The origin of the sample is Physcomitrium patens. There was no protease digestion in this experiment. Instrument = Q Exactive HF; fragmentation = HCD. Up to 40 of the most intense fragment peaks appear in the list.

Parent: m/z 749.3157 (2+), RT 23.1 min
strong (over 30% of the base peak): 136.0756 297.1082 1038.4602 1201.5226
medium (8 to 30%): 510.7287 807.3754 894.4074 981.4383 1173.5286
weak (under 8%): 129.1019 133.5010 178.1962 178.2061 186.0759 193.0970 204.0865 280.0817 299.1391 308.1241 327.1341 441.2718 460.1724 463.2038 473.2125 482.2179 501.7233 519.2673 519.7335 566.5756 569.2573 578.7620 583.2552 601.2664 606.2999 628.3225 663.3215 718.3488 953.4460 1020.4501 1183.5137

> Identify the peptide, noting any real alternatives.
RTNFSGSGSSGYYD
Probability: 99%

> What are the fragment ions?
1201.52: b12 | 136.08: Imm-Y | 1038.46: b11 | 297.11: y2 | 1173.53: a12 | 510.73: b11-H2O^2+ | 981.44: b10 | 894.41: b9 | 807.38: b8 | 606.30: b5 | 299.14: internal YY-CO | 519.27: b4 | 663.32: b6 | 308.12: internal SGY | 519.73: b11^2+ | 482.22: b10-H2O^2+ | 953.45: a10 | 601.27: b12^2+ | 1183.51: b12-H2O | 1020.45: b11-H2O | 327.13: internal YY | 460.17: y3